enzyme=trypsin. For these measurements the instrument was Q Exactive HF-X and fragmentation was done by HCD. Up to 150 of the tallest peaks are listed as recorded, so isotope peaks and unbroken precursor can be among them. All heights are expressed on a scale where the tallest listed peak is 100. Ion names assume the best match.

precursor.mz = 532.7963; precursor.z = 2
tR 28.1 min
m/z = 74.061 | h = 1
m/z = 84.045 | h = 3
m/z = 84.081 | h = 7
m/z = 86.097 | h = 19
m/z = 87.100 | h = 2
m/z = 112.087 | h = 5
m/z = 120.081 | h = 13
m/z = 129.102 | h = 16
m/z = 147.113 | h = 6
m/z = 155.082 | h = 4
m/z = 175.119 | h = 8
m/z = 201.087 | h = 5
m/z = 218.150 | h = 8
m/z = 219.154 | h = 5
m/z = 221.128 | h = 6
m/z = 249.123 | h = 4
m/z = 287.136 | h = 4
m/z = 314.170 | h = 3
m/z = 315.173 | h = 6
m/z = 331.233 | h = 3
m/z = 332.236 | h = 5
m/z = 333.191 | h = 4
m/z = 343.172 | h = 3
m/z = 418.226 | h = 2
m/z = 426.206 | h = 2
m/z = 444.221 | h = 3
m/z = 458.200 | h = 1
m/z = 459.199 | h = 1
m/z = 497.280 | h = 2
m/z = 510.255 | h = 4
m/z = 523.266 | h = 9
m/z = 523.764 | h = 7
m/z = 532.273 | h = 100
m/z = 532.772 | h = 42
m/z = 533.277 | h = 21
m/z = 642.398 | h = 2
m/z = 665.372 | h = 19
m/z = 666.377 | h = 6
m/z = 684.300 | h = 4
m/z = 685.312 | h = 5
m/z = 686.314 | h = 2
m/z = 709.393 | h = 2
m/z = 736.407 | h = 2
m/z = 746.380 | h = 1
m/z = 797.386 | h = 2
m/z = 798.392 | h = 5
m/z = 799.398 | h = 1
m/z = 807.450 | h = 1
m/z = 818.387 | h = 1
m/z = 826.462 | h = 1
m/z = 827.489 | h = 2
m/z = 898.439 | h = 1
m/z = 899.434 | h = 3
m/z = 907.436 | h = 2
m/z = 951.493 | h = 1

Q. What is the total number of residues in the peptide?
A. 12 amino acid residues.

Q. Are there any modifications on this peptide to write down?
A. No reportable modification.

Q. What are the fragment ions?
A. 175.119 = y1 +R, 665.372 = y7, 333.191 = y7^2+, 736.407 = y8 +A, 807.450 = y9 +A, 951.493 = y11 +GS, 497.280 = b6, 287.136 = internal GSAA, 86.097 = immonium L/I, 112.087 = immonium R-17, 87.100 = immonium L/I isotope, 666.377 = y7 isotope

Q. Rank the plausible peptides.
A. LGSAAPAGPPAR 99%

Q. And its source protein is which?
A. Carnosine N-methyltransferase (Carnmt1, Q80UY1), residues 32 to 43.